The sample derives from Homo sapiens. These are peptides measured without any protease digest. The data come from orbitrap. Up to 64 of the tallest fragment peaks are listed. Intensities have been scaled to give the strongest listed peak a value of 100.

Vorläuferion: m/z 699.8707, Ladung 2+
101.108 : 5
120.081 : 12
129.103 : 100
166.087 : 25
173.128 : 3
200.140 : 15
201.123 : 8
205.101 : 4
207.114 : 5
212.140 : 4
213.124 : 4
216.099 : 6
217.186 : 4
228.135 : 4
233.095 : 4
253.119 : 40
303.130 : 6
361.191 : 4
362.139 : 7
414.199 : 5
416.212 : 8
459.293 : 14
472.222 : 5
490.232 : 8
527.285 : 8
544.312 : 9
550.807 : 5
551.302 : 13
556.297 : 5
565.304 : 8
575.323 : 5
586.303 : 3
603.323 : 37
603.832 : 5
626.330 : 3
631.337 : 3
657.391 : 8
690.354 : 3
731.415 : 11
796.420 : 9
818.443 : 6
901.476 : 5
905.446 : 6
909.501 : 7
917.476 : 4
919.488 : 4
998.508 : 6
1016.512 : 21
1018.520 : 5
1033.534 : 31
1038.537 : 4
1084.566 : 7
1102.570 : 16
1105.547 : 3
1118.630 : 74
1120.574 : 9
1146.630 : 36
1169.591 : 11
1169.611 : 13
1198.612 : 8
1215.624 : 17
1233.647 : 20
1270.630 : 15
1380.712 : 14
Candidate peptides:
1) KTMELKSTNISF (0.99)
Mods: none
Cleavages seen: 11 of 11
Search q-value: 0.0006
Protein match: PRELI domain containing protein 3B (PRELID3B, Q9Y3B1)
Organism: Homo sapiens
Fragment assignments:
101.11,a1
120.08,immonium F
166.09,y1
173.13,int(IS-28)
200.14,int(NI-28)
201.12,int(IS)
205.10,int(TM-28)
212.14,b2-18
213.12,b2-17
216.10,int(TN)
228.14,int(NI)
233.10,int(TM)
253.12,y2
303.13,int(STN)
361.19,b3
362.14,int(TME)
416.21,int(STNI)
472.22,b4-18
490.23,b4
565.30,b10-17^2
575.32,a5
603.32,b5
731.42,b6
796.42,y7
818.44,b7
901.48,b8-18
909.50,y8
919.49,b8
1016.51,b9-17
1033.53,b9
1038.54,y9
1118.63,a10
1146.63,b10
1169.59,y10
1215.62,b11-18
1233.65,b11
1270.63,y11